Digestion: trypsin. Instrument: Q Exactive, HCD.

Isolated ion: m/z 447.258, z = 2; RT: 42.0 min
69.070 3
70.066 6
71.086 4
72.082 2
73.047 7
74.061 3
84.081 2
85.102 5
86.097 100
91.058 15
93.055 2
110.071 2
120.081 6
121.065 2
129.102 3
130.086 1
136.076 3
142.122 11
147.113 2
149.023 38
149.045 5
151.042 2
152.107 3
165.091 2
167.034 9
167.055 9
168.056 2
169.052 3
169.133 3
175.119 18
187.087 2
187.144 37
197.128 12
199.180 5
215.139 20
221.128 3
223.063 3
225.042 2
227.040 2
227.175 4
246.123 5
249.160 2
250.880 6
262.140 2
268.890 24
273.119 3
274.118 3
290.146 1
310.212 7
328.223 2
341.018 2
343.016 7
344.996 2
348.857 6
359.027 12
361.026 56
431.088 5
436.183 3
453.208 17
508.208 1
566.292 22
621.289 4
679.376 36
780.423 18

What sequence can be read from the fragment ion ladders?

Converting the precursor at m/z 447.258 (2+) to neutral mass gives 892.501 Da.

Stepping through the y ions from the C-terminus, beginning from water plus a proton (19.018):
y1 175.119: +156.101 = R
y2 290.146: +115.027 = D
y3 453.208: +163.062 = Y
y4 566.292: +113.084 = L/I
y5 679.376: +113.084 = L/I
y6 780.423: +101.047 = T
Going from the last y ion to the whole peptide (MH+): 113.09 = L/I

b series, N-terminal end first, starting from the mass of a proton (1.007):
b2 215.139: +214.132 = a gap consistent with L/I + T
b3 328.223: +113.084 = L/I

Record: peptide ITLLYDR, matched; mass 892.502 Da, calculated. These steps cannot tell L from I.

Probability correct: 0.99
Interpreted peaks:
mz,ion
175.119,y1 +R
290.146,y2 +D
453.208,y3 +Y
566.292,y4 +L
679.376,y5 +L
780.423,y6 +T
215.139,b2 +IT
328.223,b3 +L
273.119,y2-NH3
436.183,y3-NH3
197.128,b2-H2O
310.212,b3-H2O
187.144,a2
199.180,internal LL-CO
227.175,internal LL
74.061,T immonium
86.097,L/I immonium
136.076,Y immonium